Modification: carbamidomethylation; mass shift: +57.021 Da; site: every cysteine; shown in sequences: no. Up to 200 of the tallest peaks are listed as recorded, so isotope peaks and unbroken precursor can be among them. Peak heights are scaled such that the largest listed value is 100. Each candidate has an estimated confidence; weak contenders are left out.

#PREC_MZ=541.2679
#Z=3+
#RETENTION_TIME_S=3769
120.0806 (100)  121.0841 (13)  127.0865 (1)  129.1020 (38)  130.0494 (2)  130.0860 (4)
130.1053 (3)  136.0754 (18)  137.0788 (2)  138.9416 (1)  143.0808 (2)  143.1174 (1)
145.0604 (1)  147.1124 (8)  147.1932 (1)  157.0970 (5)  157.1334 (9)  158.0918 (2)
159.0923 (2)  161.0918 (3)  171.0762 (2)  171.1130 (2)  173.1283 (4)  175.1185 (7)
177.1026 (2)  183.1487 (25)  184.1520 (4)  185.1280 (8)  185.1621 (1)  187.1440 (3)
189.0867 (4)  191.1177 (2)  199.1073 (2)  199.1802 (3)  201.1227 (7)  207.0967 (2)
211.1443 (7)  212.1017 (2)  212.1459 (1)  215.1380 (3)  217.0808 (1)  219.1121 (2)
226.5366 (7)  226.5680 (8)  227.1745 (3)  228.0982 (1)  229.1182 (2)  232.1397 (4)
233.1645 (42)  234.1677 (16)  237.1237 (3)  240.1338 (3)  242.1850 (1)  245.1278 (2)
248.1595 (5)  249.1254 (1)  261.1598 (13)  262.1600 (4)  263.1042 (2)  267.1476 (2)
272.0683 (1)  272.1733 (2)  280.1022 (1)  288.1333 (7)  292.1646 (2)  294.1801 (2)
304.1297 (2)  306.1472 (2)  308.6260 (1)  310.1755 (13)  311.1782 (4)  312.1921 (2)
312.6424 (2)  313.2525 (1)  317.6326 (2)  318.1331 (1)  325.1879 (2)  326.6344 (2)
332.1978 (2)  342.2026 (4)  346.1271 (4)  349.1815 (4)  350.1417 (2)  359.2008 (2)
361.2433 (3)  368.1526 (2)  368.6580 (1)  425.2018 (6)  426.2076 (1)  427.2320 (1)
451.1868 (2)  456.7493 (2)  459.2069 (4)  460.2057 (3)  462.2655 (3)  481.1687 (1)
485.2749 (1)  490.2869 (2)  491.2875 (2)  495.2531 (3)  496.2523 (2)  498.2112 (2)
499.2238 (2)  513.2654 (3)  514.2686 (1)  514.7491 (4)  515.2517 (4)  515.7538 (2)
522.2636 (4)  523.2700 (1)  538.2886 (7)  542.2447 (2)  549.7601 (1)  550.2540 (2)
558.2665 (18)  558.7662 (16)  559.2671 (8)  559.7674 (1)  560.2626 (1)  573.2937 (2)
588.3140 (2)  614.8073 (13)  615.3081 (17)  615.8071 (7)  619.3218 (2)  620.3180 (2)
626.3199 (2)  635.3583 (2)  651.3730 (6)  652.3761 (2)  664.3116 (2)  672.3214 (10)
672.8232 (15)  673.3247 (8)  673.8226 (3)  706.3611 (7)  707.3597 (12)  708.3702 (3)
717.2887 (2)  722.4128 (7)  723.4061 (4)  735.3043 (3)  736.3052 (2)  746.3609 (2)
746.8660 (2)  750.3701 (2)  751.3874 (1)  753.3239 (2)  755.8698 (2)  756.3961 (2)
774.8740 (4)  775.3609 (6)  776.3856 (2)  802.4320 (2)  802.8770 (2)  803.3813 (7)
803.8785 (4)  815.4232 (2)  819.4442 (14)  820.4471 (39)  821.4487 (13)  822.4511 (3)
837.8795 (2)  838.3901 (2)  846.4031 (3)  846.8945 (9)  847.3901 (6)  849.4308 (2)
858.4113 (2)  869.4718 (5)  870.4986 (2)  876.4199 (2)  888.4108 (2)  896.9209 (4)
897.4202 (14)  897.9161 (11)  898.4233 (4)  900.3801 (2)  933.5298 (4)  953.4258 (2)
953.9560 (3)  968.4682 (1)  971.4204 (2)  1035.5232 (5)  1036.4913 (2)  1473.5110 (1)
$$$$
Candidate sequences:
1. TPDHNSTFALLDYK | 98%
Mods: none | Calculated monoisotopic mass: 1620.7784 Da | Protein: Galactose-1-phosphate uridylyltransferase (Ferpe_0462, H9UAQ8) | Position in protein: 109-122 | Order taken from the database: T1-P2, D3-H4, N5-S6
Marked peaks: 120.0806 is Imm-F; 129.1020 is y1-H2O; 136.0754 is Imm-Y; 310.1755 is y2; 121.0841 is Imm-F iso1; 147.1124 is y1; 538.2886 is y4; 722.4128 is y6; 425.2018 is y3; 651.3730 is y5; 869.4718 is y7; 130.0860 is y1-NH3; 311.1782 is y2 iso1; 342.2026 is int(LLD); 130.1053 is y1-H2O iso1; 735.3043 is b7-H2O; 368.1526 is b7-H2O++; 171.1130 is a2; 326.6344 is b6++; 199.1073 is b2; 736.3052 is b7-H2O iso1; 753.3239 is b7; 971.4204 is b9; 292.1646 is y2-H2O; 953.4258 is b9-H2O; 451.1868 is b4; 317.6326 is b6-H2O++; 900.3801 is b8; 137.0788 is Imm-Y iso1; 652.3761 is y5 iso1; 332.1978 is int(FAL); 368.6580 is b7-H2O++ iso1; 426.2076 is y3 iso1; 318.1331 is b6-H2O++ iso1

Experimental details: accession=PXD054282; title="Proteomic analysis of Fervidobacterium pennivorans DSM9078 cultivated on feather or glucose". Species: Fervidobacterium pennivorans DSM 9078. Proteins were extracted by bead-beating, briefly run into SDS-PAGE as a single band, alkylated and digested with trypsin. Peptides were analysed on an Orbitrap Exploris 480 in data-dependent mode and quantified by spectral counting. Sample details: strain: DSM 9078; genome: CP003260. Proteolysis: trypsin. The data come from Orbitrap Exploris 480.